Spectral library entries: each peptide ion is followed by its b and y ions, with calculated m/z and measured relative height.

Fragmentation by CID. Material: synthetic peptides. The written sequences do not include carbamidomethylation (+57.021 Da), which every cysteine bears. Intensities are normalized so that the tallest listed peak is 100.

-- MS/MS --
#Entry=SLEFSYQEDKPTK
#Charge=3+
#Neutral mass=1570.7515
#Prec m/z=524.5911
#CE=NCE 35
(147.113 1) <y1>
(173.110 9) <y3++>
(201.123 7) <b2>
(237.158 1) <y4++>
(248.160 1) <y2>
(294.671 1) <y5++>
(330.166 2) <b3>
(345.213 1) <y3>
(359.193 1) <y6++>
(423.222 1) <y7++>
(473.308 1) <y4>
(477.234 1) <b4>
(504.753 1) <y8++>
(548.269 3) <y9++>
(564.266 1) <b5>
(588.335 1) <y5>
(614.280 1) <b10++>
(621.804 13) <y10++>
(686.325 100) <y11++>
(713.330 1) <b12++>
(717.378 1) <y6>
(727.330 1) <b6>
(742.867 1) <y12++>
(845.436 1) <y7>
(855.388 1) <b7>
(984.431 1) <b8>
(1008.500 1) <y8>
(1095.532 1) <y9>
(1099.458 1) <b9>

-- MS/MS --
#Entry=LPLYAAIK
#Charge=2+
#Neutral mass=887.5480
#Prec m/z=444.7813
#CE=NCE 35
(147.113 4) <y1>
(211.144 28) <b2>
(260.197 2) <y2>
(283.171 1) <y5++>
(324.228 7) <b3>
(331.234 3) <y3>
(339.713 14) <y6++>
(402.271 12) <y4>
(487.292 3) <b4>
(558.329 1) <b5>
(565.334 43) <y5>
(629.366 7) <b6>
(678.419 100) <y6>
(742.450 7) <b7>
(775.471 57) <y7>

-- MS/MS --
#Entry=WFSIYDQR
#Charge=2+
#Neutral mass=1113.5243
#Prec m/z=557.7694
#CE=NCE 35
(175.119 1) <y1>
(291.138 1) <y4++>
(303.178 26) <y2>
(334.155 29) <b2>
(347.680 1) <y5++>
(391.196 1) <y6++>
(418.204 5) <y3>
(421.187 8) <b3>
(464.730 1) <y7++>
(534.271 4) <b4>
(581.268 25) <y4>
(694.352 12) <y5>
(697.334 2) <b5>
(781.384 100) <y6>
(812.361 13) <b6>
(928.452 4) <y7>
(940.420 1) <b7>

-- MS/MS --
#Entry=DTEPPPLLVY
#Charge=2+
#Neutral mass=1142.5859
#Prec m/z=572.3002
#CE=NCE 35
(182.081 35) <y1>
(217.082 5) <b2>
(281.150 17) <y2>
(346.124 14) <b3>
(394.234 14) <y3>
(443.177 7) <b4>
(507.318 6) <y4>
(540.230 7) <b5>
(604.370 5) <y5>
(637.283 3) <b6>
(701.423 11) <y6>
(750.367 18) <b7>
(798.476 35) <y7>
(863.451 50) <b8>
(927.519 2) <y8>
(962.519 100) <b9>

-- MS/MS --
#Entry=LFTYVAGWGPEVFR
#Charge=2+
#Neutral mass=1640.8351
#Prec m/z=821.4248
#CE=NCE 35
(261.160 1) <b2>
(322.187 11) <y2>
(362.207 2) <b3>
(421.256 3) <y3>
(445.730 1) <y7++>
(474.240 1) <y8++>
(525.271 2) <b4>
(550.298 1) <y4>
(559.293 1) <y10++>
(624.339 11) <b5>
(640.825 2) <y11++>
(647.351 36) <y5>
(691.349 13) <y12++>
(695.376 22) <b6>
(704.373 100) <y6>
(752.398 12) <b7>
(764.883 5) <y13++>
(890.452 27) <y7>
(938.477 46) <b8>
(947.473 55) <y8>
(995.499 20) <b9>
(1018.510 41) <y9>
(1092.551 1) <b10>
(1117.579 12) <y10>
(1221.594 2) <b11>
(1280.642 4) <y11>
(1320.662 12) <b12>
(1381.690 2) <y12>
(1467.731 3) <b13>
(1528.758 1) <y13>